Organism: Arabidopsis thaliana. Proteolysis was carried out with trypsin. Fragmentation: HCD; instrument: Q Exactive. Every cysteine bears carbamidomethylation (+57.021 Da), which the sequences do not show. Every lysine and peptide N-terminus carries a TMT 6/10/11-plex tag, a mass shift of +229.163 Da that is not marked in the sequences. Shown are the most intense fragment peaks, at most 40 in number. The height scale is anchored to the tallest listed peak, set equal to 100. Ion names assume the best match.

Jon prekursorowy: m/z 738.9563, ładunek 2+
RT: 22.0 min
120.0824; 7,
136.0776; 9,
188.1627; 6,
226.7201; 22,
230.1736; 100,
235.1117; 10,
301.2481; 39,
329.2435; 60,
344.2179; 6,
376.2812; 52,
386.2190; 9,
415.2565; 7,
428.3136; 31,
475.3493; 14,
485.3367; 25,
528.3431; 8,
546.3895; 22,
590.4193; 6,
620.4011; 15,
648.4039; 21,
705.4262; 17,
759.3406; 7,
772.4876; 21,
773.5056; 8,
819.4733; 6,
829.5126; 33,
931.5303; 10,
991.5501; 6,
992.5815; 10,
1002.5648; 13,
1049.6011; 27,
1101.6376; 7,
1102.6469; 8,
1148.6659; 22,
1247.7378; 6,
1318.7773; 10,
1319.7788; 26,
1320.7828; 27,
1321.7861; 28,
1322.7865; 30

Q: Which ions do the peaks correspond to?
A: 376.28: y1, 475.35: y2, 546.39: y3, 772.49: y5, 829.51: y6, 415.26: y6²⁺, 992.58: y7, 1049.60: y8, 1148.67: y9, 329.24: b1, 428.31: b2, 485.34: b3, 648.40: b4, 705.43: b5, 931.53: b7, 1002.56: b8, 1101.64: b9, 301.25: a1, 620.40: a4, 136.08: imm(Y), 230.17: whole tag, 1102.65: b9 iso1

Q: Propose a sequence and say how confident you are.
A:
* VVGYGPEAVK (0.99)

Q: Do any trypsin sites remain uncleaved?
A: None present.

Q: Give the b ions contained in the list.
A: b1, b2, b3, b4, b5, b7, b8 and b9.

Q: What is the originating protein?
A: Peptidyl-prolyl cis-trans isomerase FKBP13, chloroplastic (FKBP13, Q9SCY2), residues 99 to 108 (other genes whose proteins hold it: 2).